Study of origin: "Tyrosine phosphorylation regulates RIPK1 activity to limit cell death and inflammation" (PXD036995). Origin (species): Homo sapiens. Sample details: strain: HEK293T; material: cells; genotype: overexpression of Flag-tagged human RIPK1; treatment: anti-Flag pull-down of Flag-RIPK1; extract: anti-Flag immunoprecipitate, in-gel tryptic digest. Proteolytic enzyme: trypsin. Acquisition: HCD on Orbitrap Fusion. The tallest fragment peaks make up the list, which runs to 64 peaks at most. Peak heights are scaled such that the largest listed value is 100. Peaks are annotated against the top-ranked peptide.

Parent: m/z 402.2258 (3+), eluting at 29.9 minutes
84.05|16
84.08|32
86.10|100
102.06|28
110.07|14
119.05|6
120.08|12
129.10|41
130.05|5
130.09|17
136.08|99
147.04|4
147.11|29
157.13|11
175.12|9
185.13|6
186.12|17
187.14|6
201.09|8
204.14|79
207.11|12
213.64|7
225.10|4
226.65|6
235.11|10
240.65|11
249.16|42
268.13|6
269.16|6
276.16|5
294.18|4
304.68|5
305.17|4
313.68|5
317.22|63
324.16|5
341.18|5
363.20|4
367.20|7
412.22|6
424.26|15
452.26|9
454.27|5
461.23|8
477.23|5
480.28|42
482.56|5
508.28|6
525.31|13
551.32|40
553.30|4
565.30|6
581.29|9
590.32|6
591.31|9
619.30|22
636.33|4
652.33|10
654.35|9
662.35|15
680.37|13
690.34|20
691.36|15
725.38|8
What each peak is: 147.11 is y(1) +K, 525.31 is y(4) +KSY, 654.35 is y(5) +E, 725.38 is y(6) +A, 363.20 is y(6)^2, 480.28 is b(4), 240.65 is b(4)^2, 551.32 is b(5) +A, 276.16 is b(5)^2, 680.37 is b(6) +E, 129.10 is y(1)-18, 130.09 is y(1)-17, 508.28 is y(4)-17, 636.33 is y(5)-18, 662.35 is b(6)-18, 201.09 is int(AE), 84.05 is E-18 immonium, 84.08 is K-17 immonium, 86.10 is L/I immonium, 102.06 is E immonium, 110.07 is H immonium, 136.08 is Y immonium
Potential peptides:
1) KIHTAEKSYK, 75%
Precursor neutral mass: 1203.656 Da